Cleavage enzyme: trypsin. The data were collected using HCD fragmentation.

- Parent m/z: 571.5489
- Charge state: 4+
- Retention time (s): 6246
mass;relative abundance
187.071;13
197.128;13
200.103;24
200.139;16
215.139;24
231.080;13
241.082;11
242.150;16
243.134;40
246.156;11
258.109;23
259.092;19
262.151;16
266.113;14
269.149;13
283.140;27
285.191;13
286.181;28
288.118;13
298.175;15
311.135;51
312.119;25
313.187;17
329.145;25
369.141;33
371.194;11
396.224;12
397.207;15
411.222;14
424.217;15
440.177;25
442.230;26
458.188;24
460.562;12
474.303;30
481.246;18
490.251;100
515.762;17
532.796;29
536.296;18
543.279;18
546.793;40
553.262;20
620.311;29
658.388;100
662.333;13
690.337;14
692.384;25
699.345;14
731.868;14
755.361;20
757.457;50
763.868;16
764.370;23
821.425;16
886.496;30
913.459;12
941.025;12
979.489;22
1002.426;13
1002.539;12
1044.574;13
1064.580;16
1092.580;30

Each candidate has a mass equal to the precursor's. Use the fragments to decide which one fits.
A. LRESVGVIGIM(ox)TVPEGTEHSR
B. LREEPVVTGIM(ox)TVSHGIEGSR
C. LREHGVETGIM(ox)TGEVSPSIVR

LREHGVETGIM(ox)TGEVSPSIVR, labeled C. For the b and y ions, the match counts are 2 for A, 1 for B and 16 for C.

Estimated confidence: secure
What each peak is:
- 658.39: y6
- 490.25: b9^2
- 757.46: y7
- 546.79: b10^2
- 1092.58: b10
- 474.30: y4
- 886.50: y8
- 620.31: b11^2
- 286.18: y5^2
- 692.38: b6
- 764.37: b14^2 iso1
- 979.49: b9
- 755.36: b14-NH3^2
- 543.28: y20^4
- 536.30: b4
- 481.25: b9-H2O^2
- 821.43: b7
- 1064.58: a10
- 763.87: b14^2
- 298.18: int PSI
- 690.34: b13-H2O^2
- 699.35: b13^2
- 1044.57: y10
- 288.12: int ETG
- 187.07: int GE
- 371.19: int VSPS